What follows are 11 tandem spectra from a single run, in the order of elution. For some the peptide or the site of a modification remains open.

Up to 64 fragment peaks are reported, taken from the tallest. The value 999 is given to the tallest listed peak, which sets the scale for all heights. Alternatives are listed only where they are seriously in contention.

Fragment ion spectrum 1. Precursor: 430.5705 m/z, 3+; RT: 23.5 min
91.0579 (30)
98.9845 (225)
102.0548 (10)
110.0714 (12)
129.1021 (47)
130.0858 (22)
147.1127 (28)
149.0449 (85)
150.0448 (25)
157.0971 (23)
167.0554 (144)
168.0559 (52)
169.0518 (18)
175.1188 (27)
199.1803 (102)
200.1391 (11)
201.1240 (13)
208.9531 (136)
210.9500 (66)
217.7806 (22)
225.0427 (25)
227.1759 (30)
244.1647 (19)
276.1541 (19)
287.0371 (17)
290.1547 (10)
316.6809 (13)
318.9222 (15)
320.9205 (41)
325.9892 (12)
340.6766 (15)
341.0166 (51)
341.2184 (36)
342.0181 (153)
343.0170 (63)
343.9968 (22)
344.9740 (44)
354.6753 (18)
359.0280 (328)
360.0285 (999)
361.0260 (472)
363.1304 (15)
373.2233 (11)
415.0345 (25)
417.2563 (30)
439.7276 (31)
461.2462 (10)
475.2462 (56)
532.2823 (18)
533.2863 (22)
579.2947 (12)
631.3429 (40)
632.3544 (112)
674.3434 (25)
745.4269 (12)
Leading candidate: LGRDHELGAPPK
Match probability: 0.90
Assignments: 475.2462: b9++; 129.1021: y1-H2O; 341.2184: y3; 439.7276: b8++; 147.1127: y1; 130.0858: y1-NH3; 244.1647: y2; 354.6753: b6++; 579.2947: b5; 110.0714: imm. H; 290.1547: b5++; 102.0548: imm. E

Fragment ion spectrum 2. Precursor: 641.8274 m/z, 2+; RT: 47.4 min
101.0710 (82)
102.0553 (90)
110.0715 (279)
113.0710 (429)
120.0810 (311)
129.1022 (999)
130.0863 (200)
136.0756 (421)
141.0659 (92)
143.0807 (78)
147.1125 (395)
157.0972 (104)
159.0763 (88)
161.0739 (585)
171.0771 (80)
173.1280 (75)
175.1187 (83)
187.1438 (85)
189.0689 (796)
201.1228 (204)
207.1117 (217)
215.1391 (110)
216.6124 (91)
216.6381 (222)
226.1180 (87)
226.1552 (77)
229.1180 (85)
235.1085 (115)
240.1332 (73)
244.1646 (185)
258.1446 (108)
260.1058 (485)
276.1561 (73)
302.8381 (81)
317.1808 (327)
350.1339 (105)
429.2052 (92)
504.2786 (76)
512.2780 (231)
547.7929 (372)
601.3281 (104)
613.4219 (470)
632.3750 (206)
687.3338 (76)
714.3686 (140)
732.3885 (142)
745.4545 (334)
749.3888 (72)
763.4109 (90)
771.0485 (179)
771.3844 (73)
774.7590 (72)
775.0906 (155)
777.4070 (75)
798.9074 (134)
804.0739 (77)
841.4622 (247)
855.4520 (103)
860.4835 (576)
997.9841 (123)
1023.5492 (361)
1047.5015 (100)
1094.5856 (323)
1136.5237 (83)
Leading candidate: GMAYDLSRIEK
Match probability: 0.99
Assignments: 129.1022: y1-H2O; 189.0689: b2; 161.0739: a2; 860.4835: y7; 260.1058: b3; 136.0756: imm. Y; 147.1125: y1; 547.7929: y9++; 1023.5492: y8; 745.4545: y6; 1094.5856: y9; 512.2780: y8++; 207.1117: internal AY-CO; 632.3750: y5; 201.1228: internal LS; 130.0863: y1-NH3; 235.1085: internal AY; 258.1446: y2-H2O; 350.1339: internal AYD; 102.0553: imm. E; 229.1180: internal DL; 1136.5237: b10; 173.1280: internal LS-CO; 276.1561: y2

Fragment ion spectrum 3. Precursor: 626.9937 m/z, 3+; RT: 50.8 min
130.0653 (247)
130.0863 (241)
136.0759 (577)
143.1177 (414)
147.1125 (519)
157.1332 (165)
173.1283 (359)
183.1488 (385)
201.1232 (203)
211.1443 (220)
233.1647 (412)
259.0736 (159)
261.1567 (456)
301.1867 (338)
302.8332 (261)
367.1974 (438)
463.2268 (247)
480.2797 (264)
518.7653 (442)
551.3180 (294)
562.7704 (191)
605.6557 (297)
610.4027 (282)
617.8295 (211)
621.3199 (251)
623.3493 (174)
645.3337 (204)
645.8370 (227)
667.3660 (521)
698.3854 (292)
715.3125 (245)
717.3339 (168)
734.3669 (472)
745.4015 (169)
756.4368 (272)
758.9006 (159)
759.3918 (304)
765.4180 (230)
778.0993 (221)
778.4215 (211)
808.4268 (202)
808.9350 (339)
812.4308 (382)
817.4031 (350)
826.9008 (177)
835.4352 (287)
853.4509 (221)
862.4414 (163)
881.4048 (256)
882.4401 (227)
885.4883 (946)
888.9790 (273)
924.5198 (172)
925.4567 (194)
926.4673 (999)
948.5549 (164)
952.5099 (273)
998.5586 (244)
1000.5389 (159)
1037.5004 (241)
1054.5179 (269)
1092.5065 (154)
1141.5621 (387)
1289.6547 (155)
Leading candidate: LIRLMEEIM[Oxidation]SEKENK
Match probability: 0.99
Assignments: 885.4883: b7; 147.1125: y1; 734.3669: y6; 261.1567: y2; 817.4031: y7-CH4SO; 605.6557: precursor-CH4SO+++; 756.4368: b6; 881.4048: y7; 621.3199: precursor-NH3+++; 998.5586: b8; 130.0863: y1-NH3; 826.9008: y13++; 745.4015: b12++; 717.3339: y6-NH3
Probable co-eluting peptide: LSQNNFALGYK, 2+, precursor 627.83. Ions: 201.1232: b2; 367.1974: y3; 480.2797: y4; 551.3180: y5; 698.3854: y6; 812.4308: y7; 926.4673: y8; 1141.5621: y10

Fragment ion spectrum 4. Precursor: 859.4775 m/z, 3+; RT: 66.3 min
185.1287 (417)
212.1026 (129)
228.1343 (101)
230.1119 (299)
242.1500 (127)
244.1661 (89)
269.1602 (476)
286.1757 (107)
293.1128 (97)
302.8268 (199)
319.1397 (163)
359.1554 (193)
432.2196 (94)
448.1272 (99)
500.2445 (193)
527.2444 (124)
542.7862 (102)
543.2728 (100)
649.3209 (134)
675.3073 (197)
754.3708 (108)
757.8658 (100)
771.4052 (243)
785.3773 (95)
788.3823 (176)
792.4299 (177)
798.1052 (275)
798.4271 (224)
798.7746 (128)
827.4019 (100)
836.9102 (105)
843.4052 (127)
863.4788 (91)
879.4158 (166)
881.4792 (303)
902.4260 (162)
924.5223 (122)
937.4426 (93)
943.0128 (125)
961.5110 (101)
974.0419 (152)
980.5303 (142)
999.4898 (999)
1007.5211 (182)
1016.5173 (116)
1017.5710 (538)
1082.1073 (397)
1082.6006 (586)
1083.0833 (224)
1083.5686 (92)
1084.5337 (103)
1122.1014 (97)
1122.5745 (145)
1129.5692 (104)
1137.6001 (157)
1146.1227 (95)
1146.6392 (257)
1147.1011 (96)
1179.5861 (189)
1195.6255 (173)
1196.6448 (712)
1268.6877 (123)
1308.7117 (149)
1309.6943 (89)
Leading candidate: AITQESVNGRIVLSQVNEIQKHI
Match probability: 0.99
Assignments: 1196.6448: y21++; 1082.6006: y19++ iso1; 1017.5710: y18++; 269.1602: y2; 185.1287: b2; 1082.1073: y19++; 881.4792: y7; 359.1554: internal TQE; 1195.6255: y10; 1137.6001: y20-NH3++; 974.0419: y17++; 1308.7117: y11; 980.5303: y8; 843.4052: b8; 1268.6877: b12; 924.5223: y16++; 286.1757: b3; 961.5110: b18-NH3++; 543.2728: b5; 1146.1227: y20++; 863.4788: y7-H2O

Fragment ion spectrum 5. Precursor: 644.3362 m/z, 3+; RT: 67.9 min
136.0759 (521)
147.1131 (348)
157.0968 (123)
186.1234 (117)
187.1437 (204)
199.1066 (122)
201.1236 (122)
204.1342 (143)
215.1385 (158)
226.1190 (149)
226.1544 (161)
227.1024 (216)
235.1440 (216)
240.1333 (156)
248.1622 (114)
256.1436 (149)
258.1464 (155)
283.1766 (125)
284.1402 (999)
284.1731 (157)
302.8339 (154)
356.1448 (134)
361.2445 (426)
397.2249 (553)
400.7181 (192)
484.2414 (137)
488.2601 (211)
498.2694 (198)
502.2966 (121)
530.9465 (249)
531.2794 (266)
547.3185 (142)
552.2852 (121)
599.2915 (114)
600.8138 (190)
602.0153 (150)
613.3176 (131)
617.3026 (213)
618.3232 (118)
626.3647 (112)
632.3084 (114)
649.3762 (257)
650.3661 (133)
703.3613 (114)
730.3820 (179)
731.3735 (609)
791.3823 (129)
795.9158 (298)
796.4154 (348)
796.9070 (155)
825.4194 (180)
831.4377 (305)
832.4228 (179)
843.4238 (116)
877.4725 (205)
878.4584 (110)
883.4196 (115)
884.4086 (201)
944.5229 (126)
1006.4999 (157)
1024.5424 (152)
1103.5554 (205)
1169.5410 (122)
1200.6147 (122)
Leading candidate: VGEPKGYPPEDIFNLAGK
Match probability: 0.99
Assignments: 731.3735: b7; 136.0759: imm. Y; 147.1131: y1; 649.3762: y6; 1103.5554: y10; 877.4725: y8; 600.8138: y11++; 258.1464: a3; 256.1436: b5++; 204.1342: y2; 283.1766: internal PKG; 157.0968: b2; 1169.5410: b11; 1200.6147: y11; 552.2852: y10++; 502.2966: y5; 186.1234: y2-H2O

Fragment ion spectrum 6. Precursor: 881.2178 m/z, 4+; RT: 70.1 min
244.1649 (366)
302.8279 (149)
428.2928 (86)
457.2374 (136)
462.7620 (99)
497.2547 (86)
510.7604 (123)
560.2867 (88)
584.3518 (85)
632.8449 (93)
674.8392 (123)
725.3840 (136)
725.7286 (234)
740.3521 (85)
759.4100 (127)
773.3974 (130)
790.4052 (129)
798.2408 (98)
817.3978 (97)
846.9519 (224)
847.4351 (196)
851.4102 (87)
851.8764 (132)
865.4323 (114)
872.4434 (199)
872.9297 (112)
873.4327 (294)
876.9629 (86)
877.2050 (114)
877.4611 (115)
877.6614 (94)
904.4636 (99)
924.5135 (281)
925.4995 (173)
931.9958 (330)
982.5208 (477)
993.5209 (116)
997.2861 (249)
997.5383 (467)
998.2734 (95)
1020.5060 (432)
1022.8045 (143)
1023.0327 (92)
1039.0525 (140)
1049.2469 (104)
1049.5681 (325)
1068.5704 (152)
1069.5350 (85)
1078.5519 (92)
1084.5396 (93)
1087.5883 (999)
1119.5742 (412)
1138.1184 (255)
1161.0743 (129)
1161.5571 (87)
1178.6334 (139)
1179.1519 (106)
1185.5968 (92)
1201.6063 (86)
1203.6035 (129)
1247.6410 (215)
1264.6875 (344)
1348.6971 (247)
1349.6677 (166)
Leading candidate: TSITRQADFVQTPITGIFGGHIRSVVYQQSSK
Match probability: 0.90
Assignments: 1087.5883: y20++; 982.5208: y18++; 1020.5060: b9; 1119.5742: b10; 931.9958: y17++; 873.4327: b8; 1138.1184: y21++; 1348.6971: b12; 846.9519: y15++; 1247.6410: b11; 1039.0525: y19++; 725.3840: y20+++; 773.3974: y14++; 674.8392: b12++; 510.7604: b9++; 560.2867: b10++; 876.9629: precursor-NH3++++; 740.3521: y6

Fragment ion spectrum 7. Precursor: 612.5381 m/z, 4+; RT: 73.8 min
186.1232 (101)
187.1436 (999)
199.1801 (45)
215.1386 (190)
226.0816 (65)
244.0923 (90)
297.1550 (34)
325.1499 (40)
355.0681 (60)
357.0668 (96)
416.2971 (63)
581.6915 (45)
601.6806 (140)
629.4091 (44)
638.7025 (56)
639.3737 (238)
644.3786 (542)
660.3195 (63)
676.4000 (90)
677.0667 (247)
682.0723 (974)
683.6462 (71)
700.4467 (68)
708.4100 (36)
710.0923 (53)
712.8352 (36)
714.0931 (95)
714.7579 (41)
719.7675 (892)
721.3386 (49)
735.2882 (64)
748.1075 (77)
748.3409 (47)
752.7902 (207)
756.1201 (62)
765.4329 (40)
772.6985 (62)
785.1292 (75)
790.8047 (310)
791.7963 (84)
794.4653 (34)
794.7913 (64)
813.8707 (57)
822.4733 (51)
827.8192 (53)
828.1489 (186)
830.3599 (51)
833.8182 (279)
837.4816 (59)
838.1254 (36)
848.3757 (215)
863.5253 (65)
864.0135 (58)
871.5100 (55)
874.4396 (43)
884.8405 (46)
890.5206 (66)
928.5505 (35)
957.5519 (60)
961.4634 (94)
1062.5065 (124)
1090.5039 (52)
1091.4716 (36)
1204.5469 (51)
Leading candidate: MGPLGLDHMASSIERMGQTMER
Match probability: 0.90
Assignments: 683.6462: y18+++; 660.3195: y11-H2O++; 772.6985: y21+++; 813.8707: y14++; 748.3409: y13++; 712.8352: y12++

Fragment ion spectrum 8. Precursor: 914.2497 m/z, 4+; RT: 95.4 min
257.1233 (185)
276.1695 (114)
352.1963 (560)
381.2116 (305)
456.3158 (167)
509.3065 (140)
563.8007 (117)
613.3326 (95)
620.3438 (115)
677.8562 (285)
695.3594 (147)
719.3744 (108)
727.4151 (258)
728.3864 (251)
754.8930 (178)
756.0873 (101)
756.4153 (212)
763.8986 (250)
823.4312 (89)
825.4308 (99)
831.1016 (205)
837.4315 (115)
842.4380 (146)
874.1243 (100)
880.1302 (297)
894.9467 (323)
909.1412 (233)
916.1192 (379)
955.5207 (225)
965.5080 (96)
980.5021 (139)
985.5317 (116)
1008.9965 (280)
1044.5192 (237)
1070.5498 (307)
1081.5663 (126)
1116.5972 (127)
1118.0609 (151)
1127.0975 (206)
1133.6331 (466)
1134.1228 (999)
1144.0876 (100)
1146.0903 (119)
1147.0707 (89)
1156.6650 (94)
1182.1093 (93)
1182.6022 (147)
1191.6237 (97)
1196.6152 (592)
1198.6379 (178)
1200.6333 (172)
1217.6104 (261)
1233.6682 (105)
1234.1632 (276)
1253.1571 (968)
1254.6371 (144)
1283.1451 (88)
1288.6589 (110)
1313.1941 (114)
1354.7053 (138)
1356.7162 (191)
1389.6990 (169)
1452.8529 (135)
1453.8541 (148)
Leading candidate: ANALFLLSLSSAAEPSILCYHPAKPFQSQLPIVK
Match probability: 0.60
Lower-ranked matches: other, 0.40
Assignments: 352.1963: b4-H2O; 1133.6331: y20++; 1234.1632: y22++ iso1; 756.4153: y20+++ iso1; 257.1233: b3; 456.3158: y4; 1453.8541: y13 iso1; 1452.8529: y13; 1233.6682: y22++; 756.0873: y20+++; 613.3326: b6-NH3; 1156.6650: y10

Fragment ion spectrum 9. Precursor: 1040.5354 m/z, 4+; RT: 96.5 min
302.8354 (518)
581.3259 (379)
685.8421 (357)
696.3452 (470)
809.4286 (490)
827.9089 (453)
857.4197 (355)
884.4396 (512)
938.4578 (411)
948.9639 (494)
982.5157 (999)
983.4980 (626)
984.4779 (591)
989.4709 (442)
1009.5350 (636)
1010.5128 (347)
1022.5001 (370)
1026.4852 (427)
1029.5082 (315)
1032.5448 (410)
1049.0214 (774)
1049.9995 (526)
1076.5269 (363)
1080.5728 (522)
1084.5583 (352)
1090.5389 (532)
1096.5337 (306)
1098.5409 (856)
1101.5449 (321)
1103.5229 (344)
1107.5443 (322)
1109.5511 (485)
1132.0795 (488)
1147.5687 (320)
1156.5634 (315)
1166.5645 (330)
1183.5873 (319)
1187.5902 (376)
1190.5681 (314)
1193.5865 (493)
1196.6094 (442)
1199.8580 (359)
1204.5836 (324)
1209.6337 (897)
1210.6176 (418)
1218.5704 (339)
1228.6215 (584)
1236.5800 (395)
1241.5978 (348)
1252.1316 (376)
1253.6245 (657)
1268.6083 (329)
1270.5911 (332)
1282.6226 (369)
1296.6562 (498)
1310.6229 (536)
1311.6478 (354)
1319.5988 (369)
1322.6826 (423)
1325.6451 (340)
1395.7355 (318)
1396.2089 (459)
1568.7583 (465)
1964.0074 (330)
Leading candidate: LYSVHQEGNKNVGLDIEAEVPAVKDMLEASILDTYLGK
Match probability: 0.90
Assignments: 982.5157: y18++; 1209.6337: y11; 1098.5409: b20++; 1049.0214: b19++; 1009.5350: y9; 984.4779: b18++; 1080.5728: y10; 884.4396: b16++; 948.9639: b17++; 1193.5865: b33+++; 809.4286: y7; 1132.0795: y21++; 696.3452: y6; 1568.7583: y14; 827.9089: b15++; 1196.6094: y22++; 1322.6826: y12; 581.3259: y5; 1187.5902: y22-H2O++; 857.4197: b7; 1270.5911: b11; 1964.0074: y18; 1101.5449: y31+++; 1395.7355: y26++; 1156.5634: b10

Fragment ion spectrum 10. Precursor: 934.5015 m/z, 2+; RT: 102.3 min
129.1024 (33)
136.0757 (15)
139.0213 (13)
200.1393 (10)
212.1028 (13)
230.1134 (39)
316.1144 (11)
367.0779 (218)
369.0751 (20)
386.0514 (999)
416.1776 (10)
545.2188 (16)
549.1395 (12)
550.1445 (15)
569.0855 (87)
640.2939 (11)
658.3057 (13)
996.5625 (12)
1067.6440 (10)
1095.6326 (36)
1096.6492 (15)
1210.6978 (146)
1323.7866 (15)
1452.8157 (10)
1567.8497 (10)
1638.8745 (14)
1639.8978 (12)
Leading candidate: TQADELPACLLSAARLVP
Match probability: 0.90
Assignments: 1210.6978: y12; 230.1134: b2; 1095.6326: y11-H2O; 545.2188: b5; 1323.7866: y13; 1638.8745: y16; 658.3057: b6; 212.1028: b2-H2O; 640.2939: b6-H2O; 1452.8157: y14; 416.1776: b4; 1567.8497: y15

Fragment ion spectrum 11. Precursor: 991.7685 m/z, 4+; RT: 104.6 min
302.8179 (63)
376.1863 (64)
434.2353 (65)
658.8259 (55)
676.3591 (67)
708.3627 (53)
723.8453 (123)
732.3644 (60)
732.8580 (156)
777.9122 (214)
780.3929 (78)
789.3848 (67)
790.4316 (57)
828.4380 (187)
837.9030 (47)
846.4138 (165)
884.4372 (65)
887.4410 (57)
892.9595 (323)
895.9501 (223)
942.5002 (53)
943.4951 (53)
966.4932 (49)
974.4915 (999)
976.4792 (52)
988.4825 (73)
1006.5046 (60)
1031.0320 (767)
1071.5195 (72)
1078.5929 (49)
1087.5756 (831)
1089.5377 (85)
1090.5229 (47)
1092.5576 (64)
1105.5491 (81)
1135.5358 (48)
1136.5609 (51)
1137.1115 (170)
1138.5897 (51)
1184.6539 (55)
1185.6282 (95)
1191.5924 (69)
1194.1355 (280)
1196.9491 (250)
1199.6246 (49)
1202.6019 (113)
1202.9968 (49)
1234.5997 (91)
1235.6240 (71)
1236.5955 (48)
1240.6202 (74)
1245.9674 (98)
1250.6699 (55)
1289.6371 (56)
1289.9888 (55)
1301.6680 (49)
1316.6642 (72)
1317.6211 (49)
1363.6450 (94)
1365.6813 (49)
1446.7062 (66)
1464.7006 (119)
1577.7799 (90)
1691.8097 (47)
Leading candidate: VEFPEARIYEETLNVLLYETPRVPDNSLLEATSR
Match probability: 0.99
Assignments: 974.4915: y17++; 1087.5756: y19++; 1031.0320: y18++; 892.9595: y16++; 1194.1355: y21++; 1196.9491: y31+++; 895.9501: b15++; 777.9122: y14++; 828.4380: y15++; 1137.1115: y20++; 846.4138: b14++; 732.8580: b12++; 723.8453: b12-H2O++; 1464.7006: b12; 1202.6019: y11; 1245.9674: y32+++; 1185.6282: y21-NH3++; 1363.6450: b11; 1234.5997: b10; 1577.7799: b13; 780.3929: b13-H2O++; 789.3848: b13++; 676.3591: y6; 1446.7062: b12-H2O; 884.4372: y16-NH3++; 434.2353: y4; 376.1863: b3; 887.4410: b15-NH3++; 1250.6699: y22++; 943.4951: b16-H2O++; 942.5002: b8; 1301.6680: y12; 1691.8097: b14; 837.9030: b14-NH3++

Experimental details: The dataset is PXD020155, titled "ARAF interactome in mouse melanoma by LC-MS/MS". This sample is of Mus musculus origin. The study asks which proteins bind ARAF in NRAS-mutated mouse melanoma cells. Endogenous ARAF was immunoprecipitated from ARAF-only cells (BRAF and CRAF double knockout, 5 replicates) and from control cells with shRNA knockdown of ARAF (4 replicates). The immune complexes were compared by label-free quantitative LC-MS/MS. Recorded for this sample: strain: NRAS-mutated mouse melanoma cells; material: cultured melanoma cells; medium: HAM F-12 with 10% fetal bovine serum; extract: anti-ARAF immunoprecipitation, on-bead tryptic digest. The protease here was trypsin. Precursors were fragmented using HCD; instrument: Q Exactive HF-X.